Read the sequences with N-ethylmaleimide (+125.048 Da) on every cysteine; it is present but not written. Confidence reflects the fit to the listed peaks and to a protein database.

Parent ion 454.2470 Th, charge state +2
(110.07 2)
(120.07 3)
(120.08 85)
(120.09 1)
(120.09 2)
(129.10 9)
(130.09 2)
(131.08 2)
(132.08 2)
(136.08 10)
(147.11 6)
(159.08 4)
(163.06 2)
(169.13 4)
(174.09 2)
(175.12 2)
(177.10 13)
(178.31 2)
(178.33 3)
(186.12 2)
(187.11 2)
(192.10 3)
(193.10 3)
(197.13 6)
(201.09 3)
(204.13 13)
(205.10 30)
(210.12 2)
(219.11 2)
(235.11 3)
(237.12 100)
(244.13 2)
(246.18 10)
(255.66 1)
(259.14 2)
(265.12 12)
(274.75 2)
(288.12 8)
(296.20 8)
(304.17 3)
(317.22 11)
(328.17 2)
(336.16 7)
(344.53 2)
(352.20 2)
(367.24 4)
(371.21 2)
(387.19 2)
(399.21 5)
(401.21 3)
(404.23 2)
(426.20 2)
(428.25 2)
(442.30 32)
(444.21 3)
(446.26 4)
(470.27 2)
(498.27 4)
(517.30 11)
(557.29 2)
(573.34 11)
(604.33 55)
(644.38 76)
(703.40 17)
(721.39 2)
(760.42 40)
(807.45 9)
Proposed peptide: FGVSAEIGK (high, 99%)
Elemental formula: C41H66N10O13
Intensity explained: 48%
Bonds covered: 8 of 8
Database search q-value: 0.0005
Protein: Proteophosphoglycan ppg4 (FGENESH: predicted gene_6.331, A0A0K3CF14)
Species: Rhodotorula toruloides
Precursor neutral mass: 906.479 Da
Peak annotations: 120.08: immonium F; 129.10: y1-18; 130.09: y1-17; 131.08: int(SA-28); 147.11: y1; 159.08: int(SA); 177.10: a2; 186.12: y2-18; 187.11: y2-17; 201.09: int(AE); 204.13: y2; 205.10: b2; 244.13: int(GVS); 288.12: int(SAE); 304.17: b3; 317.22: y3; 352.20: y7^2; 387.19: int(VSAE); 401.21: int(SAEI); 428.25: y4-18; 446.26: y4; 517.30: y5; 604.33: y6; 703.40: y7; 760.42: y8

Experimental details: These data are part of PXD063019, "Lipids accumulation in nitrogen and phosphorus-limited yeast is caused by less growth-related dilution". Species in the dataset: Yarrowia lipolytica and Rhodotorula toruloides. Experimental condition: strain: IFO0880; material: cells; method: label-free data-dependent acquisition, Orbitrap Fusion Lumos. Protein digestion was performed with trypsin. Peptide fragmentation: HCD.